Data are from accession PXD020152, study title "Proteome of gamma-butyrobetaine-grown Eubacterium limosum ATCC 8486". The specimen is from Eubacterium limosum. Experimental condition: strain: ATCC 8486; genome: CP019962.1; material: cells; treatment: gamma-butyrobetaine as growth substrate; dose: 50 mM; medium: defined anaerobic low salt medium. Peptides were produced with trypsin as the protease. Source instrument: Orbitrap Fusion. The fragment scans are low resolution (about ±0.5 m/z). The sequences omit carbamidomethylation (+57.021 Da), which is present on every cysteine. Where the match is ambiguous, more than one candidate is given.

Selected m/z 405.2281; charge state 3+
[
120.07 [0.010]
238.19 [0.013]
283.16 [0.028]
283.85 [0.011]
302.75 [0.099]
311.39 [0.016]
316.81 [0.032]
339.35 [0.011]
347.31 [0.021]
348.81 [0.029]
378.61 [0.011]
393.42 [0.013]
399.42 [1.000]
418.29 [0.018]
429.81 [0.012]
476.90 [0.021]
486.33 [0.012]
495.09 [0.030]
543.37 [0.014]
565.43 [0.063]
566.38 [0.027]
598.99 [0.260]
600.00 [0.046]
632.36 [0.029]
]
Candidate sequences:
1. QNIHGVFASLK	0.99
Theoretical neutral mass: 1212.6615 Da | Error: +0.8 ppm | Bonds covered: 2 of 10 | Order not fixed by the main ion series: Q1-V6, F7-A8, S9-K11
Assignments:
565.43,y5
632.36,b6-NH3
283.16,y5(2+)
566.38,y5 iso1
347.31,y3